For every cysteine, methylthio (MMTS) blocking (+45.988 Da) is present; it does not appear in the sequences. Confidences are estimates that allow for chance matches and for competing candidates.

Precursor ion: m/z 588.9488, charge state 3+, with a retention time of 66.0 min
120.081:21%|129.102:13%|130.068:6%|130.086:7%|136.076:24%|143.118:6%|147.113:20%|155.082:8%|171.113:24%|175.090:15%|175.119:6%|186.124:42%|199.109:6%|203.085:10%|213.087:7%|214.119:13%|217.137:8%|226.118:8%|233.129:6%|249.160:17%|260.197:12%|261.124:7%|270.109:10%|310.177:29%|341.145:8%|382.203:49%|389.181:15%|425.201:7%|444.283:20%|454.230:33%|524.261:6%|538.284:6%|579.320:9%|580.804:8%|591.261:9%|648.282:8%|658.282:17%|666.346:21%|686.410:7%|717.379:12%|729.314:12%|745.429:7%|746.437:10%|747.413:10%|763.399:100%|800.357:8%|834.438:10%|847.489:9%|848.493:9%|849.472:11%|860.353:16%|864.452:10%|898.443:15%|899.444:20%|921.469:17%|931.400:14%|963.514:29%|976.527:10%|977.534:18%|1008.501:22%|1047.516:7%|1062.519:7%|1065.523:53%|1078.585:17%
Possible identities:
  MAPYQGPDAAPGALDYK - confident, 99%
Mods: none
Molecular formula: C79H117N19O25S
Calculated monoisotopic mass: 1763.8189 Da
Error: +3.2 ppm
Explained intensity: 43%
Bonds covered: 10 of 16
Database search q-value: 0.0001
Peak labels:
129.102 → y1-H2O
130.086 → y1-NH3
136.076 → imm. Y
147.113 → y1
175.090 → a2
203.085 → b2
226.118 → internal-APG
270.109 → internal-GPD
310.177 → y2
341.145 → internal-GPDA
382.203 → y7²⁺
389.181 → internal-PYQ
425.201 → y3
454.230 → internal-PGALD
538.284 → y4
591.261 → b5
648.282 → b6
658.282 → internal-PYQGPD
666.346 → y6
763.399 → y7
834.438 → y8
931.400 → b9
Another precursor seems to contribute: IGSGFDNIDIK, 2+, precursor 589.81. Ions: b2 171.113, y2 260.197, y6 717.379, y7 864.452, y8 921.469, y9 1008.501, y10 1065.523

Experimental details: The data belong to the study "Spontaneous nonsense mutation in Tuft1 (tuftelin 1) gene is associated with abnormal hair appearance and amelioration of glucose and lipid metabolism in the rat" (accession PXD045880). The specimen is from Rattus norvegicus. Proteolysis: trypsin. The mass spectrometer used was Orbitrap Exploris 480, with HCD as the fragmentation method.